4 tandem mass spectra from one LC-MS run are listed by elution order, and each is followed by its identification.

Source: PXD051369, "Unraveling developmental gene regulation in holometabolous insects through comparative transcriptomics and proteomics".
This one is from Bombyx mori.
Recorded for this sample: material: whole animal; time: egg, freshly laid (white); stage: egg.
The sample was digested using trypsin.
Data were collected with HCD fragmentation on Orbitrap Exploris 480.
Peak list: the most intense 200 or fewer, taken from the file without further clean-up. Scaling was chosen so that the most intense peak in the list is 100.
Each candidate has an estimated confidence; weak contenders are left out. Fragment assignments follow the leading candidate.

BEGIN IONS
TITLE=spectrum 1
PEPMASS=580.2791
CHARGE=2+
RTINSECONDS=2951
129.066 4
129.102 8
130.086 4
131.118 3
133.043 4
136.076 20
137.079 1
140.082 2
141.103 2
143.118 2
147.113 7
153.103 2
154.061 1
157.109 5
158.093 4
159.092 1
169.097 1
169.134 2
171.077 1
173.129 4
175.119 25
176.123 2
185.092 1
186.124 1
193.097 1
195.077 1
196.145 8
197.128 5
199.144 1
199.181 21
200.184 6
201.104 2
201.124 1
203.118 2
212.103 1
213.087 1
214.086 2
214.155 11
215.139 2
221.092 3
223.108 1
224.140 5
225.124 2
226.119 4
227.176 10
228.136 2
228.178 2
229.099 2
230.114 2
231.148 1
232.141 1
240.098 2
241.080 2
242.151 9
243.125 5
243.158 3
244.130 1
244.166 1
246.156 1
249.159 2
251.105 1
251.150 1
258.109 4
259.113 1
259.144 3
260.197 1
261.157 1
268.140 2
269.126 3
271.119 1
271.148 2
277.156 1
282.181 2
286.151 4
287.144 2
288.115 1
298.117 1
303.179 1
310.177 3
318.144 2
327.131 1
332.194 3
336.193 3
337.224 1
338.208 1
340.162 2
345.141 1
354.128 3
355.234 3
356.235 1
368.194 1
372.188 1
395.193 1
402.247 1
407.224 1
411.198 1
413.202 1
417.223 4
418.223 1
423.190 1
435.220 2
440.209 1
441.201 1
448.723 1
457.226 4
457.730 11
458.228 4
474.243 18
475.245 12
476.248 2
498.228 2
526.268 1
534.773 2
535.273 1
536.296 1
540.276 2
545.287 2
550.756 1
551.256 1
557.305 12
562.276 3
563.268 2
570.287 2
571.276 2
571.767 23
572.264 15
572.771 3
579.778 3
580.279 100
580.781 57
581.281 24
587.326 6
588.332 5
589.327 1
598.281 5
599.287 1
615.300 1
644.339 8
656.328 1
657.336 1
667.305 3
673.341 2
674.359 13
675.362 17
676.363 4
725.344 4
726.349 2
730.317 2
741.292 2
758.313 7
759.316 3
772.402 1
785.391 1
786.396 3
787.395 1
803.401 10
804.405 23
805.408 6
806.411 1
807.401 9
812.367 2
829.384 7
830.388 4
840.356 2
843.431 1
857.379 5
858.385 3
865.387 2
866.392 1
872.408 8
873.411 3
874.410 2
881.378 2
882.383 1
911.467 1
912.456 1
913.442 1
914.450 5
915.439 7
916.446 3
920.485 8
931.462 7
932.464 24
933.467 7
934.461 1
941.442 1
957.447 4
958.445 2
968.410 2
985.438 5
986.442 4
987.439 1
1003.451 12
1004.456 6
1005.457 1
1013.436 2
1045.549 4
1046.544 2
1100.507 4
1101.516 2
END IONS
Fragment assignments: y1 = 175.119; y2 = 303.179; y3 = 402.247; y4 = 562.276; y5 = 725.344; y6 = 872.408; y7 = 1003.451; b3 = 435.220; b4 = 598.281; b5 = 758.313; b6 = 857.379; b7 = 985.438; y1-18 = 157.109; y1-17 = 158.093; y2-17 = 286.151; b2-17 = 271.119; b5-17 = 741.292; b6-17 = 840.356; b7-17 = 968.410; a3 = 407.224; a4 = 570.287; a5 = 730.317; a6 = 829.384; a7 = 957.447; precursor-18^2 = 571.276; precursor-17^2 = 571.767; precursor^2 = 580.279; imm C(cam) = 133.043; imm Y = 136.076; imm Y+i = 137.079; y1+i = 176.123; precursor-17^2+i = 572.264; precursor-17^2+2i = 572.771; precursor^2+i = 580.781; precursor^2+2i = 581.281; b4+i = 599.287; y5+i = 726.349; b5+i = 759.316; a6+i = 830.388; b6+i = 858.385; y6+i = 873.411; y6+2i = 874.410; a7+i = 958.445; b7+i = 986.442; b7+2i = 987.439; y7+i = 1004.456; y7+2i = 1005.457
Putative IDs:
1. RMFYC(+57.02)VQR (99%)
Formula: C50H78N16O12S2
Mass error: +0.9 ppm
Bond coverage: 7 of 7
Probable second peptide in the scan: ILQESLGGNAR/2 at m/z 579.32, with b2 = 227.176; y2 = 246.156; b3 = 355.234; y4 = 417.223; y5 = 474.243; y6 = 587.326; y7 = 674.359; y8 = 803.401; y9 = 931.462

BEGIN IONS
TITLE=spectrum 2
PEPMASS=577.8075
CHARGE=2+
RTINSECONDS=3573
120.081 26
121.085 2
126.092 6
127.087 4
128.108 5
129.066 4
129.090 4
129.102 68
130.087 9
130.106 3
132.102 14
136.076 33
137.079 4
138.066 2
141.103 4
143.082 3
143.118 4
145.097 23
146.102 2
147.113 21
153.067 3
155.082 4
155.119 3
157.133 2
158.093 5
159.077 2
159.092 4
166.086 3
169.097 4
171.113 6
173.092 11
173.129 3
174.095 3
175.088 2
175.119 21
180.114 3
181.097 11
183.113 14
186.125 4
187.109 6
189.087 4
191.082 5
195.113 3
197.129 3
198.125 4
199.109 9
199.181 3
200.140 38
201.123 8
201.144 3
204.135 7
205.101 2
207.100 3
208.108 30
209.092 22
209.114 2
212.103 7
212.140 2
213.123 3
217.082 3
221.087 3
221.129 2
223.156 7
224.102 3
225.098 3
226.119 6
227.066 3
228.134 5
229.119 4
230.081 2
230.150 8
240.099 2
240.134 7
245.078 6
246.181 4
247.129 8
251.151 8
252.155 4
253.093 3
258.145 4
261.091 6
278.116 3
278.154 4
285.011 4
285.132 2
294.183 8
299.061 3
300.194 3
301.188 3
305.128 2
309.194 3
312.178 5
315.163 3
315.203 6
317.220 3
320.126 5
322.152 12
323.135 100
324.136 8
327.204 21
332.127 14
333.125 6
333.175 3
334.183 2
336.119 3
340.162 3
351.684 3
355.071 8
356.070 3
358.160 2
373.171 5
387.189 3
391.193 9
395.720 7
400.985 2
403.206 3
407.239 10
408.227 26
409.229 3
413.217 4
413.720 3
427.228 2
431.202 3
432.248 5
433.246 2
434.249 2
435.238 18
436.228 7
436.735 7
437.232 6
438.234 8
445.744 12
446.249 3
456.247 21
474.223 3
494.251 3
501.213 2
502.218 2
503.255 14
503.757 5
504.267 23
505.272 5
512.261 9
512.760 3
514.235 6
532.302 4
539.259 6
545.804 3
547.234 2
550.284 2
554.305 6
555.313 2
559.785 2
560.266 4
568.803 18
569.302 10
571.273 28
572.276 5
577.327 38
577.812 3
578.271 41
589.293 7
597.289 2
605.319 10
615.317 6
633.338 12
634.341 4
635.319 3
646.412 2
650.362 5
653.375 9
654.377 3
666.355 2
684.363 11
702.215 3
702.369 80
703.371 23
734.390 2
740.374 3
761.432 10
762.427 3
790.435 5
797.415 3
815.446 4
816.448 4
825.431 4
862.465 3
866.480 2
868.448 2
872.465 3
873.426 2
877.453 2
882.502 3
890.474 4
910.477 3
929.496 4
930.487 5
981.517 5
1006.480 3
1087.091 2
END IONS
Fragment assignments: y1 = 132.102; y2 = 247.129; y4 = 504.267; y5 = 605.319; y6 = 702.369; y6^2 = 351.684; y7 = 815.446; y7^2 = 408.227; y8 = 929.496; b2 = 226.119; b3 = 340.162; b9^2 = 512.261; y2-18 = 229.119; y3-18 = 358.160; y6-18 = 684.363; y8-18^2 = 456.247; b2-18 = 208.108; b2-17 = 209.092; b3-18 = 322.152; b3-17 = 323.135; b4-18 = 435.238; b6-18 = 633.338; b7-18 = 761.432; b8-18 = 890.474; b8-18^2 = 445.744; b9-17 = 1006.480; b9-18^2 = 503.255; a2 = 198.125; precursor-18^2 = 568.803; int(PT-28) = 171.113; int(PT-18) = 181.097; int(PT) = 199.109; int(NI-28) = 200.140; int(PN) = 212.103; int(TK-18) = 212.140; int(ED-28) = 217.082; int(ED-18) = 227.066; int(NI) = 228.134; int(TK) = 230.150; int(KE-18) = 240.134; int(ED) = 245.078; int(KE) = 258.145; int(PTK-18) = 309.194; int(PTK) = 327.204; int(KED) = 373.171; int(TKED) = 474.223; int(PTKED) = 571.273; int(NI-28)+i = 201.144; b2-18+i = 209.114; b3-17+i = 324.136; b8-18^2+i = 446.249; b9-18^2+i = 503.757; y4+i = 505.272; b9^2+i = 512.760; precursor-18^2+i = 569.302; int(PTKED)+i = 572.276; b6-18+i = 634.341; y6+i = 703.371
Putative IDs:
1. QPNIPTKEDL (99%)
Formula: C50H83N13O18
Mass error: +2.2 ppm
Bond coverage: 7 of 9
Protein match: Endoplasmic reticulum resident protein 29 (A0A8R1WIC2)

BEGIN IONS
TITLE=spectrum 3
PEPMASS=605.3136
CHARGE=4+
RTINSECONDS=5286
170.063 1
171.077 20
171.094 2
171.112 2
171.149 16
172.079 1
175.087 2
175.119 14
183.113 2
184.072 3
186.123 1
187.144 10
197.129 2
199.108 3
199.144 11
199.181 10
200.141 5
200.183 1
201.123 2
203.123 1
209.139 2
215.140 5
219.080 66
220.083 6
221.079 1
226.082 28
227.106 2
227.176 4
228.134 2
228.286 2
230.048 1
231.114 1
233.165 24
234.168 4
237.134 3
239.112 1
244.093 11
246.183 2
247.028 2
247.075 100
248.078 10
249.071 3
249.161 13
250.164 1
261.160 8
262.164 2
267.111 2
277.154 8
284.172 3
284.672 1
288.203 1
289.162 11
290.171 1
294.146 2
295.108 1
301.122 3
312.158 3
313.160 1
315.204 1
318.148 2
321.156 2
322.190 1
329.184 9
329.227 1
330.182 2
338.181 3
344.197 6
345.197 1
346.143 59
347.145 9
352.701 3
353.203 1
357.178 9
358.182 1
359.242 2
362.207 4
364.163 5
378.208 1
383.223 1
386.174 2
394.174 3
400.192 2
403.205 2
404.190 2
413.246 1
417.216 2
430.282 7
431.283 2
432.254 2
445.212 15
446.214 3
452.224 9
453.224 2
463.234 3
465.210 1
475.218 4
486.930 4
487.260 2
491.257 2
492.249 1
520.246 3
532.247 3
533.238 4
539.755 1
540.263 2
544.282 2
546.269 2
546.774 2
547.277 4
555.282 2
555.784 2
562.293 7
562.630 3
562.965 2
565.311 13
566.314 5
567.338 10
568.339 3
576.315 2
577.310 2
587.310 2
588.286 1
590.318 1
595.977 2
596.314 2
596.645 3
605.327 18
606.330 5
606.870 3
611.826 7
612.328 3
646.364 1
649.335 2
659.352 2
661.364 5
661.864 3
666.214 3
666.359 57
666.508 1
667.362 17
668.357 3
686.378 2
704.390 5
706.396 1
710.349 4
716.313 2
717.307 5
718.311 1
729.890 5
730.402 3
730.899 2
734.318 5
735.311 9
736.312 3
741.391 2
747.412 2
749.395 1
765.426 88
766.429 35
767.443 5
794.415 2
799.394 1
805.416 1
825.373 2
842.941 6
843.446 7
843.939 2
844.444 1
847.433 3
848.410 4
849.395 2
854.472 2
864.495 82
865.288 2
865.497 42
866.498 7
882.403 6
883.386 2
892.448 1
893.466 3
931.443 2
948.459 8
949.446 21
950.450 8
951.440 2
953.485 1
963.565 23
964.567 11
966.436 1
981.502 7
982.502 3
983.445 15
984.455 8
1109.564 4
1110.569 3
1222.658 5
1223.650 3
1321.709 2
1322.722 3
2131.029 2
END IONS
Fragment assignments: y1 = 175.119; y2 = 288.203; y3 = 359.242; y4 = 430.282; y5 = 567.338; y5^2 = 284.172; y6 = 704.390; y6^2 = 352.701; y9 = 981.502; y9^2 = 491.257; y10 = 1109.564; y10^2 = 555.282; y11 = 1222.658; y11^2 = 611.826; y12 = 1321.709; y12^2 = 661.364; y13^2 = 729.890; y13^3 = 486.930; y14^2 = 794.415; y15^2 = 842.941; y15^3 = 562.293; y16^2 = 893.466; y16^3 = 595.977; b2 = 244.093; b3 = 357.178; b4 = 520.246; b19 = 2131.029; y4-17 = 413.246; b2-18 = 226.082; b9-18^2 = 540.263; a3 = 329.184; a4 = 492.249; y5^2+i = 284.672; y6^2+i = 353.203; b3+i = 358.182; y4+i = 431.283; y13^3+i = 487.260; y10^2+i = 555.784; y15^3+i = 562.630; y15^3+2i = 562.965; y5+i = 568.339; y16^3+i = 596.314; y16^3+2i = 596.645; y11^2+i = 612.328; y12^2+i = 661.864; y15^2+i = 843.446; y9+i = 982.502; y10+i = 1110.569; y12+i = 1322.722
Putative IDs:
1. (+42.01)-SNLYLTPEHVLQGGYHHAALR (99%)
Formula: C109H164N32O31
Mass error: +0.5 ppm
Bond coverage: 17 of 20

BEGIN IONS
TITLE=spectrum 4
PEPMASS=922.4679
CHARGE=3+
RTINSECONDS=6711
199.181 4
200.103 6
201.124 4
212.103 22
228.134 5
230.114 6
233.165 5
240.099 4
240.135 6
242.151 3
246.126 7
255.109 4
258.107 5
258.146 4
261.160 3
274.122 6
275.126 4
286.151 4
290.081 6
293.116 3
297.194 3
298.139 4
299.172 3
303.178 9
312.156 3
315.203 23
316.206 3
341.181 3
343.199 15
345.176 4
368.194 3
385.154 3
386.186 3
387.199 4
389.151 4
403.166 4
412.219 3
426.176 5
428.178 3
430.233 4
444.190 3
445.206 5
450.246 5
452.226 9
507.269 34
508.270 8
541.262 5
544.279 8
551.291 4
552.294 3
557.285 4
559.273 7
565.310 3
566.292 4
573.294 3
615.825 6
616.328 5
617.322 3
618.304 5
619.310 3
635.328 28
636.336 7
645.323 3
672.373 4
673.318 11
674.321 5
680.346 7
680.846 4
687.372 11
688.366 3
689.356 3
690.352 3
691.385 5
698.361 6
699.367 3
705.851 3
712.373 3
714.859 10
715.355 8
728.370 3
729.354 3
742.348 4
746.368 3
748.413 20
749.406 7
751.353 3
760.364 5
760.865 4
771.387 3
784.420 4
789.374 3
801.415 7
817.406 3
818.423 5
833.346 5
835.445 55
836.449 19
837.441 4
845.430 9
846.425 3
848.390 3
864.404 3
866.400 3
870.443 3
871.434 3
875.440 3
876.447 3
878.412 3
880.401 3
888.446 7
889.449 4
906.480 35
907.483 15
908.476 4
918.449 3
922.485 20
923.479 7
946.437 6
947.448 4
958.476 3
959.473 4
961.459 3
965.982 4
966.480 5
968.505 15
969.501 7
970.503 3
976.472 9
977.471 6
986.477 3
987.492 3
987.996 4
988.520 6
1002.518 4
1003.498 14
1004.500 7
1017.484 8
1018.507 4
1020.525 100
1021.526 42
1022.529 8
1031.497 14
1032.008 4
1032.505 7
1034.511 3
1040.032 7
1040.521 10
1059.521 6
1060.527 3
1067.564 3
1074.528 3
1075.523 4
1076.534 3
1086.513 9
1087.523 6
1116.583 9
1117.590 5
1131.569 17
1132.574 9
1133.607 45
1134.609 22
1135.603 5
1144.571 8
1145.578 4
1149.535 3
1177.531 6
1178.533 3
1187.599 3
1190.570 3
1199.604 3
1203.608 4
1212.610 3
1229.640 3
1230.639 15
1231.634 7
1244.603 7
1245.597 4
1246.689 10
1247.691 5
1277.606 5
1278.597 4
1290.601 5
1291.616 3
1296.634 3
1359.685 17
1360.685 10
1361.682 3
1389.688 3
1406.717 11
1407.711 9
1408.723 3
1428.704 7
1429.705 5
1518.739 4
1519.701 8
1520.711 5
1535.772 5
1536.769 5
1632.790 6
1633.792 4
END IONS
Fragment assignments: y2 = 303.178; y3 = 450.246; y4 = 507.269; y5 = 635.328; y6 = 748.413; y7 = 835.445; y8 = 906.480; y9 = 1020.525; y10 = 1133.607; y11 = 1246.689; y12 = 1406.717; y13 = 1535.772; y18^2 = 1040.032; b3 = 230.114; b4 = 343.199; b5 = 430.233; b6 = 559.273; b7 = 687.372; b8 = 784.420; b10 = 968.505; b11 = 1131.569; b11^2 = 566.292; b12 = 1230.639; b12^2 = 615.825; b13 = 1359.685; b13^2 = 680.346; b14 = 1519.701; b14^2 = 760.364; b15 = 1632.790; b18^2 = 965.982; y2-17 = 286.151; y5-17 = 618.304; y7-17 = 818.423; y9-18 = 1002.518; y9-17 = 1003.498; y10-17 = 1116.583; y12-17 = 1389.688; y13-17 = 1518.739; y18-17^2 = 1031.497; y21-17^2 = 1203.608; b3-18 = 212.103; b5-18 = 412.219; b6-18 = 541.262; b11-18^2 = 557.285; b14-18^2 = 751.353; a4 = 315.203; int(IS) = 201.124; int(IN) = 228.134; int(EK-18) = 240.135; int(LQ) = 242.151; int(C(+57.02)L-28) = 246.126; int(EK) = 258.146; int(C(+57.02)L) = 274.122; int(EC(+57.02)) = 290.081; int(INA) = 299.172; int(SEK) = 345.176; int(EC(+57.02)L-18) = 385.154; int(VEC(+57.02)) = 389.151; int(EC(+57.02)L) = 403.166; int(PPSYV) = 544.279; int(PPSYVE) = 673.318; a4+i = 316.206; y4+i = 508.270; b12^2+i = 616.328; y5-17+i = 619.310; y5+i = 636.336; int(PPSYVE)+i = 674.321; b13^2+i = 680.846; b14^2+i = 760.865; y7+i = 836.449; y8+i = 907.483; b18^2+i = 966.480; b10+i = 969.501; b10+2i = 970.503; y9-17+i = 1004.500; y9+i = 1021.526; y9+2i = 1022.529; y10-17+i = 1117.590; b11+i = 1132.574; y10+i = 1134.609; y10+2i = 1135.603; b12+i = 1231.634; y11+i = 1247.691; b13+i = 1360.685; b13+2i = 1361.682; y12+i = 1407.711; y12+2i = 1408.723; b14+i = 1520.711; y13+i = 1536.769; b15+i = 1633.792
Putative IDs:
1. ATGISEKPPSYVEC(+57.02)LINASLQGFQR (99%)
Formula: C121H193N33O39S
Mass error: -1.3 ppm
Bond coverage: 20 of 24
Protein match: Uncharacterized protein (A0A8R2LW80)